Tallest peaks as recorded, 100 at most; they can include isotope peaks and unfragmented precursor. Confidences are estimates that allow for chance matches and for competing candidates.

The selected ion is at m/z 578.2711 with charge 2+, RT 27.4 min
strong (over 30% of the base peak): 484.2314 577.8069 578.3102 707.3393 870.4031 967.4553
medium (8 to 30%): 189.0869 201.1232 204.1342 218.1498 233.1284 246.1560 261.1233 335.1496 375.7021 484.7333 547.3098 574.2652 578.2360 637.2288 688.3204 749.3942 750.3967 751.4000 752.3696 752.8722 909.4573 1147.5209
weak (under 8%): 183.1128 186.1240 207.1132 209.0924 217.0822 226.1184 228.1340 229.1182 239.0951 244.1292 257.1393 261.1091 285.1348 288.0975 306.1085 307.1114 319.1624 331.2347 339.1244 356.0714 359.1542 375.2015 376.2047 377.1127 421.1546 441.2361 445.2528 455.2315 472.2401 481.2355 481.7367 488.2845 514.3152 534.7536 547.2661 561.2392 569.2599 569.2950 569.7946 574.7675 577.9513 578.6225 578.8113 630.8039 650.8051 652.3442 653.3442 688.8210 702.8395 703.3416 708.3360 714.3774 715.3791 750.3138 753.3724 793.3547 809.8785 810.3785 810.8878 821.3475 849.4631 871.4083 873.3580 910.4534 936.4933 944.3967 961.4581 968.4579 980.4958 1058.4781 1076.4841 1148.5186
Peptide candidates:
  STPYC(+57.02)TDIAK [99%]
Monoisotopic mass: 1154.5278 Da
Error: -0.1 ppm
Matched intensity: 40%
Bond coverage: 7 of 9
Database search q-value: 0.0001
Protein's organism: Chaetomium thermophilum
Precursor neutral mass: 1154.528 Da
What each peak is: 189.09 -> b2; 201.12 -> y2-NH3; 217.08 -> internal TD; 218.15 -> y2; 233.13 -> internal PY-CO; 261.12 -> internal PY; 331.23 -> y3; 377.11 -> internal C(+57.02)TD; 421.15 -> internal PYC(+57.02); 484.23 -> y8 2+; 484.73 -> y8 2+ 13C; 534.75 -> y9 2+; 547.31 -> y5; 569.26 -> precursor-H2O 2+; 637.23 -> internal PYC(+57.02)TD; 707.34 -> y6; 708.34 -> y6 13C; 750.31 -> internal PYC(+57.02)TDI; 870.40 -> y7; 871.41 -> y7 13C; 967.46 -> y8; 968.46 -> y8 13C
Further peaks fit a co-eluting peptide: IDKDIADDEERIDGK/3 at m/z 577.95, with 204.13 -> y2; 229.12 -> b2; 319.16 -> y3; 472.24 -> b4; 961.46 -> y8; 1076.48 -> y9; 1147.52 -> y10

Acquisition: Organism: Thermochaetoides thermophila. The sample: material: purified mitochondrial complex I. Digestion: trypsin. Precursors were fragmented using HCD; instrument: Orbitrap Fusion Lumos.